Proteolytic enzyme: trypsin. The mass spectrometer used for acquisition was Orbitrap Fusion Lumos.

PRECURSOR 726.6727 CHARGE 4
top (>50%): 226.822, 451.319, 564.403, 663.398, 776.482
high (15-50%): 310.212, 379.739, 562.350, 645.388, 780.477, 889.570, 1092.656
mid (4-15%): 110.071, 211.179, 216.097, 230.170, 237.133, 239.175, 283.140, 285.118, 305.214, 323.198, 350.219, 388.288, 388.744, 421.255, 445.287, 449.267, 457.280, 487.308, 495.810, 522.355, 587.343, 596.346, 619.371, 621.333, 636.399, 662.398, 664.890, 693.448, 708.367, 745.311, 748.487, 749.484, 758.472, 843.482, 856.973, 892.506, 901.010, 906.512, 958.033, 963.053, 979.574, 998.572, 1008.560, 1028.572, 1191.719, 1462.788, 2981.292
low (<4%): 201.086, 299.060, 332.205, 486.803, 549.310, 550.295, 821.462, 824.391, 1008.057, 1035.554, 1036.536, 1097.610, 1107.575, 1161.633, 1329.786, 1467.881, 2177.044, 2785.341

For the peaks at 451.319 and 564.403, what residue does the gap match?
The two peaks differ by 113.084; this matches leucine or isoleucine (L/I), residue mass 113.084.

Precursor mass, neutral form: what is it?
Multiplying (m/z − 1.00728) by 4 gives a neutral mass of 2902.662 Da.

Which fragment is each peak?
y1 +K(tmtpro) at 451.32, y2 +I at 564.40, y3 +E at 693.45, y4 +S at 780.48, y6 +AQ at 979.57, y7 +L at 1092.66, y8 +V at 1191.72, y9^2 +H at 664.89, y16^2 at 1008.06, b2 +(tmtpro)-SG at 449.27, b3 +L at 562.35, b4 +T at 663.40, b5 +L at 776.48, b6 +L at 889.57, b14^2 at 856.97, b15^2 +V at 906.51, b16^2 +L at 963.05, b17^2 +A at 998.57, b4-H2O at 645.39, b5-H2O at 758.47, b19-NH3^2 at 1097.61, b20-H2O^2 at 1161.63, a5 at 748.49, int AE at 201.09, int TN at 216.10, int HV at 237.13, int IHV at 350.22, int AIHV at 421.26, H immonium at 110.07, tag ion at 305.21, y16^2 M+1 at 1008.56

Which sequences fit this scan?
(tmtpro)-SGLTLLTNSAEAIHVLAQSEIK(tmtpro), probability 0.99

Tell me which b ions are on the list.
b2, b3, b4, b5, b6, b14, b15, b16 and b17.

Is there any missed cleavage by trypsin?
No, none.

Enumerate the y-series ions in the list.
y1, y2, y3, y4, y6, y7, y8, y9 and y16.

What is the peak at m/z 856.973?
Assignment for m/z 856.973: b14^2, i.e. the first 14 residues (SGLTLLTNSAEAIH), charge 2+.